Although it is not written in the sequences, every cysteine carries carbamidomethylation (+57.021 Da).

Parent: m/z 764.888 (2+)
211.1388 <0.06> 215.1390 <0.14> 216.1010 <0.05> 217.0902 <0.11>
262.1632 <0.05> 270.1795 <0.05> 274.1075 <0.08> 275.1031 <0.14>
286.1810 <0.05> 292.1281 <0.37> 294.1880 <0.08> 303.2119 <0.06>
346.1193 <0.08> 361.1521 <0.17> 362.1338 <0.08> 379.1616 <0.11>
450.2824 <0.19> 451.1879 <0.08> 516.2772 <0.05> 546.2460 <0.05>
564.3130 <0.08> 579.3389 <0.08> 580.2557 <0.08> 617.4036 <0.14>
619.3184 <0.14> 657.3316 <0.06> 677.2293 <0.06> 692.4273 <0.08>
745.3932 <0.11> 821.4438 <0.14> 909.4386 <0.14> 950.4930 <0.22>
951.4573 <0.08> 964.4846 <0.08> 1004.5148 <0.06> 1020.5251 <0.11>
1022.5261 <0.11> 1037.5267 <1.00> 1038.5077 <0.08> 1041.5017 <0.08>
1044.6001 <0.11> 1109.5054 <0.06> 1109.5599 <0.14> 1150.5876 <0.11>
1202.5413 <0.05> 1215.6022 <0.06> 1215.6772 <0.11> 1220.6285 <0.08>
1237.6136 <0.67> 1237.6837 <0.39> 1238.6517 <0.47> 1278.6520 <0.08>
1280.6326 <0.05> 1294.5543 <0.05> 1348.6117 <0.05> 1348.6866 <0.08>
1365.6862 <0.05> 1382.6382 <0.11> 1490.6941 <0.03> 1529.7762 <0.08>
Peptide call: YQSLSEELEFRK
Probability correct: 99%
Formula: C68H105N17O23
Monoisotopic mass: 1527.7569 Da
Explained intensity: 49%
Backbone bonds with an ion: 9 of 11
Residues whose order the peaks leave open: E7-E9
Assigned peaks:
b2-NH3: 275.1031
y2-NH3: 286.1810
b2: 292.1281
y2: 303.2119
int. SEE: 346.1193
b3-H2O: 361.1521
b3-NH3: 362.1338
b3: 379.1616
y3: 450.2824
y10^2: 619.3184
y6: 821.4438
y7: 950.4930
y8: 1037.5267
y9: 1150.5876
y10-NH3: 1220.6285
y10: 1237.6136
y11-NH3: 1348.6866
y11: 1365.6862
b11: 1382.6382

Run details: Sample from Oncorhynchus mykiss. Rainbow trout were bath-exposed to Yersinia ruckeri biotype 1 (CSF007-82) or biotype 2 (A7959-11), or mock-exposed to sterile broth, and the posterior intestinal mucosa was sampled to profile proteome changes. Pools of three fish form three biological replicates per group; these runs are the information-dependent acquisition runs at 3 days post exposure. Sample conditions: material: posterior intestinal mucosa; treatment: Yersinia ruckeri biotype 1 (CSF007-82) bath exposure; time: 3 days post exposure; extract: FASP tryptic digest. The protein sample was treated with trypsin for digestion. Data were collected on TripleTOF 5600.